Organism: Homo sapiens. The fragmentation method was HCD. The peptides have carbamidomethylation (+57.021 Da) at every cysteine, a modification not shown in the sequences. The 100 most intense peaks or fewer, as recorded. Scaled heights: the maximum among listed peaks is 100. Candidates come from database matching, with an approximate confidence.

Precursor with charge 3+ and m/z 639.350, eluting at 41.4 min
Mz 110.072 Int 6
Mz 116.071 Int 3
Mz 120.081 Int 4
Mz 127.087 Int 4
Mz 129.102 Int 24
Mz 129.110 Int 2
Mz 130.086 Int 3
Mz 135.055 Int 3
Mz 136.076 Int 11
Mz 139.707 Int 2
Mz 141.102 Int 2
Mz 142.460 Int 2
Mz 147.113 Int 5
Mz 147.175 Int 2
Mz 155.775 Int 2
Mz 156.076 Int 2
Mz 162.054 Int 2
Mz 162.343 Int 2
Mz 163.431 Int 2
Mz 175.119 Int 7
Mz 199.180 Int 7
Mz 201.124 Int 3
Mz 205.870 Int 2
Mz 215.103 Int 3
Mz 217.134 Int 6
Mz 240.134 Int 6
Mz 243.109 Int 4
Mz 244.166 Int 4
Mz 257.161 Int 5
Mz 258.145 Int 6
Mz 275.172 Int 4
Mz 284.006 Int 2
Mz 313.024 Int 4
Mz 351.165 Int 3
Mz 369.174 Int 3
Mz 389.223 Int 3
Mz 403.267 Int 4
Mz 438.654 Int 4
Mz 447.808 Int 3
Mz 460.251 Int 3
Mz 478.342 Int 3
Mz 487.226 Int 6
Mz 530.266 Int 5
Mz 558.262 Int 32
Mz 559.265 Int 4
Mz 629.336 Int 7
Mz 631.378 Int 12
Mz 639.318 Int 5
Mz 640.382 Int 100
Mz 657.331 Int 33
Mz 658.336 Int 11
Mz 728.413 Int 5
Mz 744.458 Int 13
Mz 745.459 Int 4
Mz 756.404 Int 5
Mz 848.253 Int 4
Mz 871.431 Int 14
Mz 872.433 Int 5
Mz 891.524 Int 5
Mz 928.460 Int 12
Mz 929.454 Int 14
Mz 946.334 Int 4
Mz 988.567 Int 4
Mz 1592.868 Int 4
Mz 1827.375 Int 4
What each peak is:
ion	m/z
y1 +K	147.113
y2 +Q	275.172
y3 +K	403.267
y5 +VE	631.378
y6 +L	744.458
y7 +F	891.524
y8 +P	988.567
b4	487.226
b5 +A	558.262
b6 +V	657.331
b7 +V	756.404
b8 +D	871.431
b9 +G	928.460
y1-18	129.102
y1-17	130.086
y2-18	257.161
y2-17	258.145
a5	530.266
a6	629.336
internal VD	215.103
internal VDGP	369.174
imm F	120.081
b5 iso1	559.265
b6 iso1	658.336
y6 iso1	745.459
b8 iso1	872.433
Candidate: RSENAVVDGPFLVEKQK, 0.90
PTMs: none | Elemental formula: C84H138N24O27 | Bonds covered: 12 of 16